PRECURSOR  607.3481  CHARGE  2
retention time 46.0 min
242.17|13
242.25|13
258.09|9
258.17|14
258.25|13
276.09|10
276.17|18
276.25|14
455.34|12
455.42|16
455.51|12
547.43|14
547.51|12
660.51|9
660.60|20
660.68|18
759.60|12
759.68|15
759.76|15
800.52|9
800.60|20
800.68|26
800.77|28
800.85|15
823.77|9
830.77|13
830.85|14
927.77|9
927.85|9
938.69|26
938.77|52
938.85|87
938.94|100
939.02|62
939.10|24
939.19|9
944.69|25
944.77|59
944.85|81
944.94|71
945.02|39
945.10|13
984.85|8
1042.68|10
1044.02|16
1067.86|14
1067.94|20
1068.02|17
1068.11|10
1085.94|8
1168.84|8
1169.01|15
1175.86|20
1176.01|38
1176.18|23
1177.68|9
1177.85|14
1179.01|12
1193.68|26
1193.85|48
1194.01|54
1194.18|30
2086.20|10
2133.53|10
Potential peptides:
  [+57.0215]-IVNAVLRDEK (confidence 35%)
  other (confidence 65%)
Labelled peaks:
242.17|13 (n/a)
242.25|13 (n/a)
258.09|9 (n/a)
258.17|14 (n/a)
258.25|13 (n/a)
276.09|10 (n/a)
276.17|18 (n/a)
276.25|14 (y2)
455.34|12 (n/a)
455.42|16 (b4)
455.51|12 (n/a)
547.43|14 (y4)
547.51|12 (n/a)
660.51|9 (n/a)
660.60|20 (y5)
660.68|18 (n/a)
759.60|12 (n/a)
759.68|15 (y6)
759.76|15 (n/a)
800.52|9 (n/a)
800.60|20 (n/a)
800.68|26 (n/a)
800.77|28 (n/a)
800.85|15 (n/a)
823.77|9 (b7)
830.77|13 (n/a)
830.85|14 (y7)
927.77|9 (n/a)
927.85|9 (y8-NH3)
938.69|26 (n/a)
938.77|52 (n/a)
938.85|87 (n/a)
938.94|100 (b8)
939.02|62 (n/a)
939.10|24 (n/a)
939.19|9 (n/a)
944.69|25 (n/a)
944.77|59 (n/a)
944.85|81 (y8)
944.94|71 (n/a)
945.02|39 (n/a)
945.10|13 (n/a)
984.85|8 (n/a)
1042.68|10 (n/a)
1044.02|16 (y9)
1067.86|14 (n/a)
1067.94|20 (b9)
1068.02|17 (n/a)
1068.11|10 (n/a)
1085.94|8 (n/a)
1168.84|8 (n/a)
1169.01|15 (n/a)
1175.86|20 (n/a)
1176.01|38 (n/a)
1176.18|23 (n/a)
1177.68|9 (n/a)
1177.85|14 (n/a)
1179.01|12 (n/a)
1193.68|26 (n/a)
1193.85|48 (n/a)
1194.01|54 (n/a)
1194.18|30 (n/a)
2086.20|10 (n/a)
2133.53|10 (n/a)

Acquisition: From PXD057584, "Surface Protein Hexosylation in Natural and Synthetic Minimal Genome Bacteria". Organisms in this study: Mycoplasmoides genitalium G37 and Mycoplasma mycoides subsp. capri str. GM12. Conditions of this sample: strain: JCVI-Syn3A; material: membrane-enriched cell fraction; genotype: synthetic minimal genome; medium: SP4 medium with 3 mg/mL maltose; time: stationary phase; extract: trypsin/Lys-C digest, C18 cleanup. Proteolysis: trypsin. Which instrument? LTQ Orbitrap Velos Pro. MS2 resolution: low (0.5 m/z tolerance).